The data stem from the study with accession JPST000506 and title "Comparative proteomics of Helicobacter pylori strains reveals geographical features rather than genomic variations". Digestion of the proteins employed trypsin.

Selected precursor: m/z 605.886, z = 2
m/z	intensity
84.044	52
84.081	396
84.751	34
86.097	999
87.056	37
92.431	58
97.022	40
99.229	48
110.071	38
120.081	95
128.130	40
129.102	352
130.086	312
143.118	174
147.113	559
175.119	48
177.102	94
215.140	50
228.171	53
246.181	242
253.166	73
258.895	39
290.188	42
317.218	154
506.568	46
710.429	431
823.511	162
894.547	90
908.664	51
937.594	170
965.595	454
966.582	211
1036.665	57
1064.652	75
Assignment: [Carbamidomethyl]-LRGVLNIAAVK (0.40)
Neutral mass: 1209.757 Da
Peak assignments: imm(K-NH3) 84.081 | imm(L/I) 86.097 | imm(N) 87.056 | y1-H2O 129.102 | y1-NH3 130.086 | a1 143.118 | y1 147.113 | y2-H2O 228.171 | y2 246.181 | b5-NH3^2+ 290.188 | y3 317.218 | b6 710.429 | b7 823.511 | b8 894.547 | a9 937.594 | b9 965.595 | a10 1036.665 | b10 1064.652